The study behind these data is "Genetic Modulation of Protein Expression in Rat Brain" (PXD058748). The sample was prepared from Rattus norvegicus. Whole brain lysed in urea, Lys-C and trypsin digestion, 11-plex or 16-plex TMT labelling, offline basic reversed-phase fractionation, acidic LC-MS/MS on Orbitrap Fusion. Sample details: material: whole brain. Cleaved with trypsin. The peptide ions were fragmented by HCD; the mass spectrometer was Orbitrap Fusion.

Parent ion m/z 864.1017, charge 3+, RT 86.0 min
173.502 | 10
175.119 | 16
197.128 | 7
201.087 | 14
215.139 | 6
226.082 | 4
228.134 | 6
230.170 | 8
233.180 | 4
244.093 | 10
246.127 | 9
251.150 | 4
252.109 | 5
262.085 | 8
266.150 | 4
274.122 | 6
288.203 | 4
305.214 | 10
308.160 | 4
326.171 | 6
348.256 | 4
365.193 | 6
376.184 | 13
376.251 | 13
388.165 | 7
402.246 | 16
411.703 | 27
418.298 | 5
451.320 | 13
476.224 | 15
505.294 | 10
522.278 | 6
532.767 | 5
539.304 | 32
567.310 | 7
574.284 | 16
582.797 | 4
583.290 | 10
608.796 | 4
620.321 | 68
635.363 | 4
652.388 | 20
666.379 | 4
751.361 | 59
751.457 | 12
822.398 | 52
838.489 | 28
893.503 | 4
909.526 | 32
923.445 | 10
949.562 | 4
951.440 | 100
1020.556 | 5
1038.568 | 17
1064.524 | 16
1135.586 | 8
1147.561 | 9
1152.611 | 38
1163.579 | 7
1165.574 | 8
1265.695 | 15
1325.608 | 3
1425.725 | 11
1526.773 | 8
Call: (tmtpro)-AEDMAELTC(cam)LNEASVLHNLR
Confidence in the match: very strong, 99%
PTMs: a TMTpro tag on the N-terminus and carbamidomethylation on C9 | Chemical formula: C102[13C]7H181N29[15N]2O37S2 | Monoisotopic mass: 2589.2852 Da | Share of listed intensity explained: 81% | Backbone bonds with an ion: 19 of 19 | Organism: Rattus norvegicus | Measured neutral mass: 2589.283 Da | Order not fixed by the main ion series: none
Explained peaks:
m/z 175.119: y1
m/z 288.203: y2
m/z 402.246: y3
m/z 539.304: y4
m/z 652.388: y5
m/z 751.457: y6
m/z 838.489: y7
m/z 909.526: y8
m/z 1038.568: y9
m/z 1152.611: y10
m/z 1265.695: y11
m/z 1425.725: y12
m/z 1526.773: y13
m/z 376.251: b1
m/z 505.294: b2
m/z 620.321: b3
m/z 751.361: b4
m/z 822.398: b5
m/z 951.440: b6
m/z 1064.524: b7
m/z 1165.574: b8
m/z 1325.608: b9
m/z 522.278: y4-NH3
m/z 635.363: y5-NH3
m/z 1020.556: y9-H2O
m/z 1135.586: y10-NH3
m/z 1147.561: b8-H2O
m/z 348.256: a1
m/z 923.445: a6
m/z 197.128: LT-H2O internal
m/z 201.087: AE internal
m/z 215.139: LT internal
m/z 226.082: NE-H2O internal
m/z 228.134: LN internal
m/z 244.093: NE internal
m/z 246.127: C(cam)L-CO internal
m/z 251.150: LH internal
m/z 252.109: HN internal
m/z 262.085: TC(cam) internal
m/z 274.122: C(cam)L internal
m/z 365.193: LHN internal
m/z 388.165: C(cam)LN internal
m/z 305.214: tag ion